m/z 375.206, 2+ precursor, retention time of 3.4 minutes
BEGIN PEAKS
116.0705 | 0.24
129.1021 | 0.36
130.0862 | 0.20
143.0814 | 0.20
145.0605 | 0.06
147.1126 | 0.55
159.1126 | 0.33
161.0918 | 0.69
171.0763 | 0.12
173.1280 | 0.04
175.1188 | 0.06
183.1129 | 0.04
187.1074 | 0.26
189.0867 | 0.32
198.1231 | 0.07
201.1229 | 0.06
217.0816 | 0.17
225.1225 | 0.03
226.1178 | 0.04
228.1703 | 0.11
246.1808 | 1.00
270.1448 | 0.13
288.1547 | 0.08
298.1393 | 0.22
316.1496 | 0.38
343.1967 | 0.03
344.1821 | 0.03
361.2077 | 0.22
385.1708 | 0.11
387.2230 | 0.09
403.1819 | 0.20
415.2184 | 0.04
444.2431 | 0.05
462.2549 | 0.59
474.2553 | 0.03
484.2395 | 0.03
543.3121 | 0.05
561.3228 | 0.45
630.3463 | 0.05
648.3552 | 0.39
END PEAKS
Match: TSVTDVK
Conf.: high, 99%
Other candidates: none close
Formula: C31H56N8O13
Calculated monoisotopic mass: 748.3967 Da
Share of listed intensity explained: 88%
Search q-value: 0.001
Precursor neutral mass: 748.397 Da
Order not shown by the fragments: none
Peaks accounted for: y1-H2O (129.1021), y1-NH3 (130.0862), y1 (147.1126), internal SV-CO (159.1126), a2 (161.0918), b2-H2O (171.0763), internal VT-CO (173.1280), internal VT-H2O (183.1129), internal SV (187.1074), b2 (189.0867), internal VT (201.1229), internal TD (217.0816), y2-H2O (228.1703), y2 (246.1808), b3-H2O (270.1448), b3 (288.1547), internal VTD-H2O (298.1393), internal VTD (316.1496), y3-H2O (343.1967), y3-NH3 (344.1821), y3 (361.2077), internal SVTD (403.1819), internal VTDV (415.2184), y4-H2O (444.2431), y4 (462.2549), y5-H2O (543.3121), y5 (561.3228), y6-H2O (630.3463), y6 (648.3552)

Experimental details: Experimental condition: material: cells. The digesting enzyme was trypsin. Data were collected on Orbitrap Fusion Lumos.